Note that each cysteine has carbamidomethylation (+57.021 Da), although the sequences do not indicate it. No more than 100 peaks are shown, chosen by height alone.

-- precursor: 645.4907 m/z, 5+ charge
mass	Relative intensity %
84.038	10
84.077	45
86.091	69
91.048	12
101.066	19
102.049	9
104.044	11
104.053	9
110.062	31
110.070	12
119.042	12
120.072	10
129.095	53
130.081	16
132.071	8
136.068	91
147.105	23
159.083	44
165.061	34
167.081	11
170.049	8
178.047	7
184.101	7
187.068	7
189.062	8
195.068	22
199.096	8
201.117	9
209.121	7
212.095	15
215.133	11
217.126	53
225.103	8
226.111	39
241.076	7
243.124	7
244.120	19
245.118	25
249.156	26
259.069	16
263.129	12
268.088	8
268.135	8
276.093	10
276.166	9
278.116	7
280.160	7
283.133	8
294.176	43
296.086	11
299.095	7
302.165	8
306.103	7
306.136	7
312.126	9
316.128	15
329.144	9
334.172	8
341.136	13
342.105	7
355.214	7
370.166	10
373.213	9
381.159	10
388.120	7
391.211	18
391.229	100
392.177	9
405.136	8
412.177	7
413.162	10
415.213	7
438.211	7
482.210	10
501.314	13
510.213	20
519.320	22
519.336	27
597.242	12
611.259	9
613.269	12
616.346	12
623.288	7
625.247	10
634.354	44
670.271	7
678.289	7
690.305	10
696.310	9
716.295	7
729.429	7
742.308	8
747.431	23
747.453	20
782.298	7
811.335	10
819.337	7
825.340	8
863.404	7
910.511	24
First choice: MQEASNGKDTMTGHWEIM(+15.99)GLY(+79.97)IDKPFK
Posterior probability: 15%
Next best: MQEASNGKDTMT(+79.97)GHWEIM(+15.99)GLYIDKPFK, probability 15%; M(+15.99)QEASNGKDTMT(+79.97)GHWEIMGLYIDKPFK, probability 10%; MQEAS(+79.97)NGKDTMTGHWEIM(+15.99)GLYIDKPFK, probability 10%
Annotation (first sequence): 294.18 -> y2 | 391.23 -> y3 | 519.34 -> y4 | 634.35 -> y5 | 747.43 -> y6 | 597.24 -> b11 2+ | 276.17 -> y2-H2O | 501.31 -> y4-H2O | 616.35 -> y5-H2O | 729.43 -> y6-H2O | 104.05 -> immonium M | 110.07 -> immonium H

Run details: This one is from Bacillus subtilis. Experimental condition: extract: phosphopeptide enrichment. Protein cleavage by trypsin. These spectra were measured on TripleTOF 5600.